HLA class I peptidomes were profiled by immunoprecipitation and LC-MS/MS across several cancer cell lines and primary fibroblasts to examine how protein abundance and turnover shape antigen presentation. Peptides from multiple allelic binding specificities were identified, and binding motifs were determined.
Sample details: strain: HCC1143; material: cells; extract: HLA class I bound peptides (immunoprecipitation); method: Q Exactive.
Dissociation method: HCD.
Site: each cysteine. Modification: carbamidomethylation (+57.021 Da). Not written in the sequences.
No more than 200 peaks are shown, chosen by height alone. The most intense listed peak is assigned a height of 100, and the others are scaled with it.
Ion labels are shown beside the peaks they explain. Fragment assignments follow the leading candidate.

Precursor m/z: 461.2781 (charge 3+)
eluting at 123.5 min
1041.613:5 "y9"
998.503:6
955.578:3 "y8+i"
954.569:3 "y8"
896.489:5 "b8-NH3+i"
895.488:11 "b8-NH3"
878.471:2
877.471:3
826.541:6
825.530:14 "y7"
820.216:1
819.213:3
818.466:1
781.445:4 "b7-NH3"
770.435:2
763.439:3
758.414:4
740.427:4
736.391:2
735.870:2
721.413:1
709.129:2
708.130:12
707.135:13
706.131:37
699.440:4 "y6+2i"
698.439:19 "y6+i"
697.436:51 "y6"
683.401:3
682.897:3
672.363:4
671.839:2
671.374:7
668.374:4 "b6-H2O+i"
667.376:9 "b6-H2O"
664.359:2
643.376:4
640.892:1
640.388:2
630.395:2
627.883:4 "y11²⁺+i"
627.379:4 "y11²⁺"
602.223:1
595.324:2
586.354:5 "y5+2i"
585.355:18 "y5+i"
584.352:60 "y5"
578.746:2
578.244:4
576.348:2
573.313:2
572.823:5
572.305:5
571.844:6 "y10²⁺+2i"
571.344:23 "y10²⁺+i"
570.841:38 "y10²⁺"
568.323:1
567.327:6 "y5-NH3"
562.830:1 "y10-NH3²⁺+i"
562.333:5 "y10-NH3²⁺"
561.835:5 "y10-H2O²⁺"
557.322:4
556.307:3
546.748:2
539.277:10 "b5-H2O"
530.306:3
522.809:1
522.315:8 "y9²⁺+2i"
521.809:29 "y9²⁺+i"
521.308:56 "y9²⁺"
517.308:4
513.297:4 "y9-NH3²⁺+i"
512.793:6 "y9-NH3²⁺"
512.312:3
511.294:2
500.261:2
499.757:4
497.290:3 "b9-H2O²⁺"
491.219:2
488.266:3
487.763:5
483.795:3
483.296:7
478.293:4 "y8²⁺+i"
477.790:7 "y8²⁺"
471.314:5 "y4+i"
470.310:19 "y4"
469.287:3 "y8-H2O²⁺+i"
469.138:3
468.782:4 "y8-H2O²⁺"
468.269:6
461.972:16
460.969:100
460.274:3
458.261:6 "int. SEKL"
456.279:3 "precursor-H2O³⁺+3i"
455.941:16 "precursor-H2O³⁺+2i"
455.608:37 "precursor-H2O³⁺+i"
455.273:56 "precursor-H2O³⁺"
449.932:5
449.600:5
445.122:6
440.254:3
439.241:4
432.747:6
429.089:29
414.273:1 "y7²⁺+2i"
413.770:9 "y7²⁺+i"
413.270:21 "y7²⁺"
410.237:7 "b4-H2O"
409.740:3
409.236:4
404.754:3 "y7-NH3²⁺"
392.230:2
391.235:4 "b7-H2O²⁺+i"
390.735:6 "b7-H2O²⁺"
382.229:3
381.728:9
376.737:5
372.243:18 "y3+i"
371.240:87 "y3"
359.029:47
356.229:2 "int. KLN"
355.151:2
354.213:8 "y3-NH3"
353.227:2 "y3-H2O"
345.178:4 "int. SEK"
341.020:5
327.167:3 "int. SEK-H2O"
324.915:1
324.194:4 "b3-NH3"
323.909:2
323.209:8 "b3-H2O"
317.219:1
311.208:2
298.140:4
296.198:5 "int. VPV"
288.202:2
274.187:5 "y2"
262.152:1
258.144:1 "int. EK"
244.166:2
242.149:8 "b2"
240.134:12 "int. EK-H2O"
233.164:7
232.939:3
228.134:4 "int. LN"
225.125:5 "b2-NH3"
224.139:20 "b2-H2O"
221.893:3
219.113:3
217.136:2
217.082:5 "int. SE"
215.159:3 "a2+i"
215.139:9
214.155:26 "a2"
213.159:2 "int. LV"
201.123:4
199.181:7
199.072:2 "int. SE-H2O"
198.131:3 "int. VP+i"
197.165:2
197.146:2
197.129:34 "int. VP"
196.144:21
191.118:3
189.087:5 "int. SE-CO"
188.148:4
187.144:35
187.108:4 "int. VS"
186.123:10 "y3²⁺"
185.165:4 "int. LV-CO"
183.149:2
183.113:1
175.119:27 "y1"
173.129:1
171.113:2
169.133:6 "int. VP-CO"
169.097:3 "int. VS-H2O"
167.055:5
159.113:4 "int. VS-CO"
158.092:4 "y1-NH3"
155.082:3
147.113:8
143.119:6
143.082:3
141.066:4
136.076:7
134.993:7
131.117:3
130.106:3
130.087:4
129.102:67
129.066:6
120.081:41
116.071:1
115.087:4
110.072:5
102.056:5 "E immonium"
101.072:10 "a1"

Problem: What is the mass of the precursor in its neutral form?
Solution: 1380.812 Da, i.e. (m/z − 1.00728) × 3.

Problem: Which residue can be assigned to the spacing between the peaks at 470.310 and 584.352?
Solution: The residue mass of asparagine (N) is 114.043, which matches the gap of 114.042.

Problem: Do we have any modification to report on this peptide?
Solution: No modification to report.

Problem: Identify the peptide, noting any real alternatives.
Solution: QLVSEKLNVPVR
ID confidence: very high, 99%

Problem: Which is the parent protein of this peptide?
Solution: Ubiquitin-like protein 4A (UBL4A, P11441), residues 28 to 39.

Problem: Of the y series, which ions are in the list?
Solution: y1, y2, y3, y4, y5, y6, y7, y8, y9, y10 and y11.